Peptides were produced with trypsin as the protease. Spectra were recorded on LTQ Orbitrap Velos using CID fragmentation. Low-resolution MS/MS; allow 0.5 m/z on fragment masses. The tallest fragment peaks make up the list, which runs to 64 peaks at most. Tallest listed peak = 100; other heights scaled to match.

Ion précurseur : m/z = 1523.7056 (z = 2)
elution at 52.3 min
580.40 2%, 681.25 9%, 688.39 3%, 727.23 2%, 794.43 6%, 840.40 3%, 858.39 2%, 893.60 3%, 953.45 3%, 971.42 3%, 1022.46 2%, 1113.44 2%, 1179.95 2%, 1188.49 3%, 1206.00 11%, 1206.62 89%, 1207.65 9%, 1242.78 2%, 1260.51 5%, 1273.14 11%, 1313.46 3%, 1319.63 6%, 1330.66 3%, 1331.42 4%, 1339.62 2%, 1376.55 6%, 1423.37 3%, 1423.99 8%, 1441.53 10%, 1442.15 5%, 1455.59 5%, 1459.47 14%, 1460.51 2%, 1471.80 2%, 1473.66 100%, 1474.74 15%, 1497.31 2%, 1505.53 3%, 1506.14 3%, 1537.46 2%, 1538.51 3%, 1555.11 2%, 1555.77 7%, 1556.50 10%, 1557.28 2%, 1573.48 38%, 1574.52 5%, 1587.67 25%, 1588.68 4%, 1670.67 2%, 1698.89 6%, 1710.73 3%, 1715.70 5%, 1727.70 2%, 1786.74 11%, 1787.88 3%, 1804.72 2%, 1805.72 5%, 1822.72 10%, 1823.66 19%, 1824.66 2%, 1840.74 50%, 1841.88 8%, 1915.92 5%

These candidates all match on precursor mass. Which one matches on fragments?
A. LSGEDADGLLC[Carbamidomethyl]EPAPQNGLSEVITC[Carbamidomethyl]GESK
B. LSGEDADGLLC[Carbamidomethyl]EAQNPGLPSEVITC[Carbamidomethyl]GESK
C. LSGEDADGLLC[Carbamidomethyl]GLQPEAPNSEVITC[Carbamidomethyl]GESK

B, namely LSGEDADGLLC[Carbamidomethyl]EAQNPGLPSEVITC[Carbamidomethyl]GESK. The b and y ion matches total 16 for A, 27 for B and 15 for C.

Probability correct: 99%
Ion assignments: 580.40 (y5) | 681.25 (y6) | 688.39 (b7) | 727.23 (b8-H2O) | 840.40 (b9-H2O) | 858.39 (b9) | 953.45 (b10-H2O) | 971.42 (b10) | 1022.46 (y9) | 1113.44 (b11-H2O) | 1179.95 (y22++) | 1188.49 (y11-H2O) | 1206.62 (y11) | 1207.65 (y11 13C) | 1260.51 (b12) | 1273.14 (y24++) | 1313.46 (b13-H2O) | 1319.63 (y12) | 1330.66 (y25++) | 1331.42 (b13) | 1376.55 (y13) | 1423.99 (y27++) | 1441.53 (b14-H2O) | 1455.59 (y14-H2O) | 1459.47 (b14) | 1460.51 (b14 13C) | 1473.66 (y14) | 1474.74 (y14 13C) | 1555.77 (b15-H2O) | 1556.50 (b15-NH3) | 1573.48 (b15) | 1574.52 (b15 13C) | 1587.67 (y15) | 1588.68 (y15 13C) | 1670.67 (b16) | 1710.73 (b17-NH3) | 1715.70 (y16) | 1727.70 (b17) | 1786.74 (y17) | 1787.88 (y17 13C) | 1822.72 (b18-H2O) | 1823.66 (b18-NH3) | 1824.66 (b18-NH3 13C) | 1840.74 (b18) | 1841.88 (b18 13C) | 1915.92 (y18)